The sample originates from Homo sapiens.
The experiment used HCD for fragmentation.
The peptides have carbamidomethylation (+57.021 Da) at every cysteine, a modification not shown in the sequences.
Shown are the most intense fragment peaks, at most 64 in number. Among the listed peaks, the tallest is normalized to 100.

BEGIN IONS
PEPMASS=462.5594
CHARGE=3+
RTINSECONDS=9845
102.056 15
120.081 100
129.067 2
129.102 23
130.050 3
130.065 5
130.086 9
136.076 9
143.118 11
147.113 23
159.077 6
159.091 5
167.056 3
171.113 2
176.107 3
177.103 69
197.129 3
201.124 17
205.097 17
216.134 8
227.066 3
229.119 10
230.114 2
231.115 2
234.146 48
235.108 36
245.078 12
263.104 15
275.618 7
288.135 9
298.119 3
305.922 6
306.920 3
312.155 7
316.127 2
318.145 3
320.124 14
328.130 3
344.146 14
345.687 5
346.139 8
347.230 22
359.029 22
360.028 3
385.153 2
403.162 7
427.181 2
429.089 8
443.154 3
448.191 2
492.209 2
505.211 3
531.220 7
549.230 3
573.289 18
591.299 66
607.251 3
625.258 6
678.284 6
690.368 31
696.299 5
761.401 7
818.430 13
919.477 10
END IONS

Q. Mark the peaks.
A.
y1: 147.11
y2: 234.15
y3: 347.23
y5: 591.30
y6: 690.37
y6++: 345.69
y7: 761.40
y8: 818.43
y9: 919.48
b2: 205.10
b3: 320.12
b6: 625.26
b7: 696.30
y1-H2O: 129.10
y1-NH3: 130.09
y2-H2O: 216.13
y5-H2O: 573.29
b6-H2O: 607.25
b7-H2O: 678.28
a2: 177.10
internal GA: 129.07
internal AV-CO: 143.12
internal TG: 159.08
internal AV: 171.11
internal IS: 201.12
internal ED-H2O: 227.07
internal VE: 229.12
internal TGA: 230.11
internal FD-CO: 235.11
internal ED: 245.08
internal FD: 263.10
internal VED: 344.15
Imm-E: 102.06
Imm-F: 120.08

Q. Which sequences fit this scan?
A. GFDFTGAVEDISK
Confidence: 0.99
Could also be: none in contention